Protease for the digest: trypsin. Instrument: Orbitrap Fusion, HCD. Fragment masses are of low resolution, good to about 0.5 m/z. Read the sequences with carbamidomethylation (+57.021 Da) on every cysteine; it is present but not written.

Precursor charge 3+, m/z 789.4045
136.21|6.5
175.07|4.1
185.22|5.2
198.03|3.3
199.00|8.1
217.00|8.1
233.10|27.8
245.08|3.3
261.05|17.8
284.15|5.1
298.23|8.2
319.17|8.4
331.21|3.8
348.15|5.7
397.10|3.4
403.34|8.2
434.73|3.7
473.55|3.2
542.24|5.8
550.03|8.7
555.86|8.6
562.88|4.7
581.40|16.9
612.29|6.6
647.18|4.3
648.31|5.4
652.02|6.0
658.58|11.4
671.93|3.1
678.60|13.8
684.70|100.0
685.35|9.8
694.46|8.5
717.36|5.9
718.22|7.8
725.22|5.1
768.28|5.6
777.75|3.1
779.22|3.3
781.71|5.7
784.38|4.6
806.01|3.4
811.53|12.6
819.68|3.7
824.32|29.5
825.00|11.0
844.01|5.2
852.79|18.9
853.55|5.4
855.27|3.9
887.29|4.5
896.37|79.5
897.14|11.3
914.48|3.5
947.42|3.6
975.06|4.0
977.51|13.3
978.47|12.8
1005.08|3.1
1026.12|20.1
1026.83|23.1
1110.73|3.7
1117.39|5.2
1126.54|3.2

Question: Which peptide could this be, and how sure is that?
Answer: DTVPYSGPYAPGTIVVSTTERR
Probability: 0.99
Alternatives: none

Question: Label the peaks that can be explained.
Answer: 136.21 -> imm. Y, 175.07 -> y1, 199.00 -> b2-H2O, 217.00 -> b2, 298.23 -> b3-H2O, 331.21 -> y2, 550.03 -> y15 3+, 581.40 -> y10 2+, 658.58 -> y12 2+, 684.70 -> y19 3+, 685.35 -> y13-NH3 2+ or y13-H2O 2+, 824.32 -> y15 2+, 852.79 -> y16 2+ or b17 2+, 896.37 -> y17 2+, 947.42 -> y8, 977.51 -> y18 2+, 1026.12 -> y19 2+

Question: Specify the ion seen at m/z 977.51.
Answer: The signal at m/z 977.51 corresponds to y18 2+, namely the last 18 residues (YSGPYAPGTIVVSTTERR), charge 2+.

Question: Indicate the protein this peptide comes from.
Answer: L,D-transpeptidase (KEC54_14920, A0A2N9AQX6), residues 81 to 102.

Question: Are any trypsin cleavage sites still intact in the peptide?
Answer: 1, located after R21.